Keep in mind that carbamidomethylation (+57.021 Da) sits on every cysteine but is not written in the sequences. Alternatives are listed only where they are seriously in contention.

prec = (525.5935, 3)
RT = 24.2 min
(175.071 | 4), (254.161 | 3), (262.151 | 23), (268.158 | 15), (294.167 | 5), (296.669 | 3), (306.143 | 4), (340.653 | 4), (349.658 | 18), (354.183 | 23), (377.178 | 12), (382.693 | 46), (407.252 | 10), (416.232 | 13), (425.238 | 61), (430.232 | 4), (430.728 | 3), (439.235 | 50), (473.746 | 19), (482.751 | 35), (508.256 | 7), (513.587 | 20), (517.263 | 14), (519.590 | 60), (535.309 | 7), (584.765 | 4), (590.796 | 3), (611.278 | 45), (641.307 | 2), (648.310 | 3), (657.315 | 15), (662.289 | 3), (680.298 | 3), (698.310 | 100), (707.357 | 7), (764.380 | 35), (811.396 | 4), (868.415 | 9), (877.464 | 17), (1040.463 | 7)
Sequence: RHLQGDGLSSFDSR
Confidence: 0.99
Close rivals: nothing close
PTMs: none
Molecular formula: C65H103N23O23
Calculated monoisotopic mass: 1573.7597 Da
Mass error: -0.7 ppm
Intensity explained: 85%
Labelled peaks:
* 262.15 = y2
* 377.18 = y3
* 611.28 = y5
* 306.14 = y5^2+
* 698.31 = y6
* 349.66 = y6^2+
* 811.40 = y7
* 868.42 = y8
* 1040.46 = y10
* 584.77 = y11^2+
* 641.31 = y12^2+
* 294.17 = b2
* 407.25 = b3
* 535.31 = b4
* 268.16 = b4^2+
* 296.67 = b5^2+
* 707.36 = b6
* 354.18 = b6^2+
* 764.38 = b7
* 382.69 = b7^2+
* 877.46 = b8
* 439.24 = b8^2+
* 482.75 = b9^2+
* 657.32 = b12^2+
* 680.30 = y6-H2O
* 340.65 = y6-H2O^2+
* 430.23 = b8-H2O^2+
* 473.75 = b9-H2O^2+
* 517.26 = b10-H2O^2+
* 590.80 = b11-H2O^2+
* 648.31 = b12-H2O^2+
* 519.59 = precursor-H2O^3+
* 175.07 = int. SS

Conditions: Experimental condition: run type: standard. Fragmentation: HCD. Origin: chemical peptide synthesis.